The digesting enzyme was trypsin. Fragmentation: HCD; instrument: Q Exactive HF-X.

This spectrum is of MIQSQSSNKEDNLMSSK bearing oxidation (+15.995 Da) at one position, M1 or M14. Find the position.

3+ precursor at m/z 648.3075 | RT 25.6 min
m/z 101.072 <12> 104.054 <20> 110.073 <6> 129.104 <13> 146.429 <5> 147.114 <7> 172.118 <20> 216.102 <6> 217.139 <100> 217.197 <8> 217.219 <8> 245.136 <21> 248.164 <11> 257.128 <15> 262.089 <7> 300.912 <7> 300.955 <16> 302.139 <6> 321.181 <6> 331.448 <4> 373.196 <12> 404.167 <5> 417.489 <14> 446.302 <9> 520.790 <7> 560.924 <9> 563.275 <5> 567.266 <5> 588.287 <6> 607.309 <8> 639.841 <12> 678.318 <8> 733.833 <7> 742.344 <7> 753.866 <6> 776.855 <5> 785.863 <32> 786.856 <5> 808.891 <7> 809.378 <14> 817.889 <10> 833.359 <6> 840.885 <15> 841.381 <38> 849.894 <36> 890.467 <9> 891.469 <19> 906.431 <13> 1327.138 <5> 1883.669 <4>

The answer is M14, corresponding to MIQSQSSNKEDNLM(ox)SSK. A fit to b2 at 245.136, y14^2+ at 785.863 and y15^2+ at 849.894 is obtained with M14 and not with M1.

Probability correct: 99%
Peak identities: 147.114 is y1 | 321.181 is y3 | 678.318 is y12^2+ | 742.344 is y13^2+ | 785.863 is y14^2+ | 849.894 is y15^2+ | 906.431 is y16^2+ | 245.136 is b2 | 373.196 is b3 | 588.287 is b5 | 567.266 is b10^2+ | 129.104 is y1-18 | 733.833 is y13-17^2+ | 753.866 is y14-64^2+ | 776.855 is y14-18^2+ | 817.889 is y15-64^2+ | 840.885 is y15-18^2+ | 841.381 is y15-17^2+ | 217.139 is a2 | 216.102 is internal QS | 101.072 is immonium Q | 104.054 is immonium M